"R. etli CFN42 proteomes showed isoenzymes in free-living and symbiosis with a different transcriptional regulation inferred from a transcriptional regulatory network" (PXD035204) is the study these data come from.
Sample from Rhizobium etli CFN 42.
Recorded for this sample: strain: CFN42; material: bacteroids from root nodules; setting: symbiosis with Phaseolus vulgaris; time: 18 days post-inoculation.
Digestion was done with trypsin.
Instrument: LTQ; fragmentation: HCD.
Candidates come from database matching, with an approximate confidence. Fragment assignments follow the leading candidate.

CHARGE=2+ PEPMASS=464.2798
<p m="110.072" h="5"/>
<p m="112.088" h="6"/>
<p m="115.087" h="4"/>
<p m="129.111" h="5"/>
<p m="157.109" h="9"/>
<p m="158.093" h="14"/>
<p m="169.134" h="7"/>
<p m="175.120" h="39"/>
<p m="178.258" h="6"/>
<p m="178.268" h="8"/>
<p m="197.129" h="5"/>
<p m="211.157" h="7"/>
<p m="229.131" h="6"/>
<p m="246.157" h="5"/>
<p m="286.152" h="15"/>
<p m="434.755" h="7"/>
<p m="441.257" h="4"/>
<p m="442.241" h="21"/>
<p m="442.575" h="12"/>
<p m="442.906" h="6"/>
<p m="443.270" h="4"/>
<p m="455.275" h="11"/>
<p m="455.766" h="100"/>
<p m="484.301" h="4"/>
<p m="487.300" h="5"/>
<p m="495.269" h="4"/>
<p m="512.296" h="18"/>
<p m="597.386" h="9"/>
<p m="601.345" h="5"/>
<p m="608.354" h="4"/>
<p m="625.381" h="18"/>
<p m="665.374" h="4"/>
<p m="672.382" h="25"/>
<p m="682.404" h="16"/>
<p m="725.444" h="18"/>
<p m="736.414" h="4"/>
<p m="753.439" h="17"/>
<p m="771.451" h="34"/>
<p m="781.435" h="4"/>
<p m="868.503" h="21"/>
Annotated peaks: 455.766 = prec-NH3++ | 175.120 = y1 | 771.451 = y8 | 672.382 = y7 | 625.381 = b6 | 512.296 = b5 | 725.444 = a8 | 753.439 = b8 | 682.404 = b7 | 286.152 = y3-NH3 | 158.093 = y1-NH3 | 455.275 = prec-H2O++ | 157.109 = y1-H2O | 597.386 = a6 | 112.088 = imm. R-NH3 | 229.131 = y2-NH3 | 246.157 = y2 | 487.300 = y5 | 601.345 = y6 | 665.374 = b7-NH3 | 484.301 = a5 | 441.257 = b4 | 495.269 = b5-NH3 | 608.354 = b6-NH3 | 736.414 = b8-NH3
Rank 1: RVANAIGAR (99%)
PTMs: none
Theoretical neutral mass: 926.5410 Da
Mass error: +4.4 ppm
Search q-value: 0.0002
Organism: Rhizobium etli
Precursor neutral mass: 926.545 Da
Stretches of unproven order: none